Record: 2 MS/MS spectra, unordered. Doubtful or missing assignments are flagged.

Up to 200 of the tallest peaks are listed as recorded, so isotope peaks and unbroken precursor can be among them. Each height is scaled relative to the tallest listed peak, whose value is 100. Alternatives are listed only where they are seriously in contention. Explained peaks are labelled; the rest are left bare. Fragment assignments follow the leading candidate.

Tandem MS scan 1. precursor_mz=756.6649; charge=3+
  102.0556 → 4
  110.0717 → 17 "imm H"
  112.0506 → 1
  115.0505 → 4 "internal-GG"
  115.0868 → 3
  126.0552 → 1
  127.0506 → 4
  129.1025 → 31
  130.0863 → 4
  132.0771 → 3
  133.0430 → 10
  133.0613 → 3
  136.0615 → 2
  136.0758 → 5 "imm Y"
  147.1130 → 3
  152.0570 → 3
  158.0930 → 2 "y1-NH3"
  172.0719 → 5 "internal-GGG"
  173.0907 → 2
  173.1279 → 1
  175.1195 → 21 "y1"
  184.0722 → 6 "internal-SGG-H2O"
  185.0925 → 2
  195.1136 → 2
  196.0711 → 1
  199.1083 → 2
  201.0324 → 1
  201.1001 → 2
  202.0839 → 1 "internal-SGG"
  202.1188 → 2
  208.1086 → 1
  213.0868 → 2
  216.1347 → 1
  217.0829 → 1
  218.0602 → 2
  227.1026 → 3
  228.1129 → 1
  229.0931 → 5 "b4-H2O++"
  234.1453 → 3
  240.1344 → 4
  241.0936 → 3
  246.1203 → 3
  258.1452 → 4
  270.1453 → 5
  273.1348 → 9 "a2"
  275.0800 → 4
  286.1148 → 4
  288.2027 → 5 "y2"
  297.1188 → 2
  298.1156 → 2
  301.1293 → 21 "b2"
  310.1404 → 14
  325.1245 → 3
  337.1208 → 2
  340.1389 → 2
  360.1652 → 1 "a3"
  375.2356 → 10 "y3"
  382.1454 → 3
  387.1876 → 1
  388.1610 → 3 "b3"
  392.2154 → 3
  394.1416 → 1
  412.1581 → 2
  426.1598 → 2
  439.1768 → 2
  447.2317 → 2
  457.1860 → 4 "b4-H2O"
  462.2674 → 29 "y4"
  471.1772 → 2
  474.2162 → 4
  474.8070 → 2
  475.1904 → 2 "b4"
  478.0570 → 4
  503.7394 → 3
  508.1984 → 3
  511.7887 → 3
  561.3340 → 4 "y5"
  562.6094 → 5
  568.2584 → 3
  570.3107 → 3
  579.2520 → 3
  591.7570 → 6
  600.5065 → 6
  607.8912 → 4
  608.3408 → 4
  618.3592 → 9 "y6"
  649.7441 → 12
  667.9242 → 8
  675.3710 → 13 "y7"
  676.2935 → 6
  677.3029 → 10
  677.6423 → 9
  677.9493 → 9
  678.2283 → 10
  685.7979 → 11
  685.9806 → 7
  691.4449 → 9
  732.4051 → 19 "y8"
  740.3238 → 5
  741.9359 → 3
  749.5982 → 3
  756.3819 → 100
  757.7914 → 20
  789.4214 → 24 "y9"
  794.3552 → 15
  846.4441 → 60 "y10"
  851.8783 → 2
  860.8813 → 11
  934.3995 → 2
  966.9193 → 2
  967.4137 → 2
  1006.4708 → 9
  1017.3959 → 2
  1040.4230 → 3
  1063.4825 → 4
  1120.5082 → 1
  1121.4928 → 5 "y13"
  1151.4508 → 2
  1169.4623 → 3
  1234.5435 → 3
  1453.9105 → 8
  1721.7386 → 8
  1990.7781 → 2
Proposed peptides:
1) HYSSSRSGGGGGGGGC[+58.0055]GGGGGVSSLR, 90%

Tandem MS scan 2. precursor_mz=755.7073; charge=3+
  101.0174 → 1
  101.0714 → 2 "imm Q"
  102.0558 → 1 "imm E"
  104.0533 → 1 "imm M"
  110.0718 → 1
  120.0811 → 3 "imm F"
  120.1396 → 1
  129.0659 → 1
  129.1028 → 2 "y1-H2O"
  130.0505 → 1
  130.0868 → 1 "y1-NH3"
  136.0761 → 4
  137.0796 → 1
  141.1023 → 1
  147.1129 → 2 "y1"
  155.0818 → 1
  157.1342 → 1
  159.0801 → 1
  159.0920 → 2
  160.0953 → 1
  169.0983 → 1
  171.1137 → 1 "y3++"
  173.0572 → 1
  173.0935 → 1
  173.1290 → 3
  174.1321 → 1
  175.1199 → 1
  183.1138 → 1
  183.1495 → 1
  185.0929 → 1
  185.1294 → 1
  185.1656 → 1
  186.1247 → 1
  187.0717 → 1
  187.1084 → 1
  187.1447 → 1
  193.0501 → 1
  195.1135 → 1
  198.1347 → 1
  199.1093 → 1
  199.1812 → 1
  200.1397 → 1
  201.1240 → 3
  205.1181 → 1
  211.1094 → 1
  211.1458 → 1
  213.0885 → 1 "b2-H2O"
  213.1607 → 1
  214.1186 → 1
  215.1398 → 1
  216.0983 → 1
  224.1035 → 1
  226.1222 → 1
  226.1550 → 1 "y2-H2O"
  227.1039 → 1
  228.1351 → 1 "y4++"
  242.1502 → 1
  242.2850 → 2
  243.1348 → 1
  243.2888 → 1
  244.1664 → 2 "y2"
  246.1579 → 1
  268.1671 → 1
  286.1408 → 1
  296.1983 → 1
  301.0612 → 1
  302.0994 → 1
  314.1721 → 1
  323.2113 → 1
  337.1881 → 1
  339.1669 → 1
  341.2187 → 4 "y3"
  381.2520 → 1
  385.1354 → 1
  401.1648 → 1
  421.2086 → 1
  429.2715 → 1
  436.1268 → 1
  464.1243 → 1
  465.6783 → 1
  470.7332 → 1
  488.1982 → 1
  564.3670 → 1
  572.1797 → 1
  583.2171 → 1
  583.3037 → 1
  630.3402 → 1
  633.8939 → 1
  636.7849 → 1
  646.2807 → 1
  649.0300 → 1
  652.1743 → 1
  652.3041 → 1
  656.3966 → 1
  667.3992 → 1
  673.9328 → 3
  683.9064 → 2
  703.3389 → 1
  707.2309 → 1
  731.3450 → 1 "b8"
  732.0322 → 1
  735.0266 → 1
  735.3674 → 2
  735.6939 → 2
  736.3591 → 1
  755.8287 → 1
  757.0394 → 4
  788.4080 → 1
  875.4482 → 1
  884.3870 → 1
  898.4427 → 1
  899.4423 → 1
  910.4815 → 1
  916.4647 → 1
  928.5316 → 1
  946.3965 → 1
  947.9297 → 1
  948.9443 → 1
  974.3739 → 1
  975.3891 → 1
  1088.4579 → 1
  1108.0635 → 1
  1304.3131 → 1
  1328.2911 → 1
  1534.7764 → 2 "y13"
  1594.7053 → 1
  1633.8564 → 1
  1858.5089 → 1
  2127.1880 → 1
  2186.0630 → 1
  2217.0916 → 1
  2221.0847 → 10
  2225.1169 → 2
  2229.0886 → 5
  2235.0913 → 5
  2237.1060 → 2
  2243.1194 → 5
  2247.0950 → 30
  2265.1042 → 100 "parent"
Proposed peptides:
1) TEAGATVTVKEDQVFSM[Oxidation]NPPK, 60%

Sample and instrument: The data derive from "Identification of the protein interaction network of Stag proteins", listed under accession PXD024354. Source species: Homo sapiens. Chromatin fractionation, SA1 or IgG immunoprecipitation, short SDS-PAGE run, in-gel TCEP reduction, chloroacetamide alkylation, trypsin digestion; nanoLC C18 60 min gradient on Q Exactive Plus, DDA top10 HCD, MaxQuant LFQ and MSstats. Sample conditions: strain: HCT116 RAD21-mAID-mClover OsTIR1; material: chromatin-bound protein immunoprecipitate. Digestion of the proteins employed trypsin. The peak lists were processed by MaxQuant, which moves fragments of known charge to their 1+ m/z.